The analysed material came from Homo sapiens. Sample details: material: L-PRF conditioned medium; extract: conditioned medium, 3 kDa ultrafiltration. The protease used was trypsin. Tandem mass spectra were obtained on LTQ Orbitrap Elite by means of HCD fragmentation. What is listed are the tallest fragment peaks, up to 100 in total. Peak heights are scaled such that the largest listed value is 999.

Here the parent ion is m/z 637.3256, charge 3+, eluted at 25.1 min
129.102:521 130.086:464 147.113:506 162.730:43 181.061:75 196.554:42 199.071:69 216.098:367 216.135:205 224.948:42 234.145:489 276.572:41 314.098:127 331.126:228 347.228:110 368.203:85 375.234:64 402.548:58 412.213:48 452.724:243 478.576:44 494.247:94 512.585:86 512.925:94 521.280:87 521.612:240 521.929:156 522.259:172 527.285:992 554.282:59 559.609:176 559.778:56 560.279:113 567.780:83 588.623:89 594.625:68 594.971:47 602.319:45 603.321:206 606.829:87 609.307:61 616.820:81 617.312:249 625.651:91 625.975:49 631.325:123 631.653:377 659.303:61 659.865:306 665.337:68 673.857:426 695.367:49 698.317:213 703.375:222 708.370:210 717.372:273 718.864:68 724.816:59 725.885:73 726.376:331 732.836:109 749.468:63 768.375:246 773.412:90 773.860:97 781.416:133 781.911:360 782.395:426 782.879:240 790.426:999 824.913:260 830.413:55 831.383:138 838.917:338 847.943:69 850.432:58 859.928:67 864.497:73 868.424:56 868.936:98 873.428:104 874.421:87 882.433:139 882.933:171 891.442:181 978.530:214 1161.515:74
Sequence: SQDPRNPHNDRFVLSK (0.99)
Modified residues: none
Precursor mass error: -0.3 ppm
Species: Homo sapiens
Order not shown by the fragments: S1-Q2, P4-N6, P7-H8
Peaks accounted for:
147.113  y1
234.145  y2
347.228  y3
749.468  y6
375.234  y6++
864.497  y7
978.530  y8
606.829  y10++
790.426  y13++
527.285  y13+++
847.943  y14++
216.098  b2
331.126  b3
698.317  b6
1161.515  b10
659.303  b11++
732.836  b12++
838.917  b14++
882.433  b15++
129.102  y1-H2O
130.086  y1-NH3
216.135  y2-H2O
781.416  y13-H2O++
781.911  y13-NH3++
199.071  b2-NH3
314.098  b3-NH3
773.860  b13-NH3++
830.413  b14-NH3++
873.428  b15-H2O++
631.325  precursor-H2O+++
631.653  precursor-NH3+++
368.203  int. PRN
602.319  int. PRNPH
882.933  b15++ iso1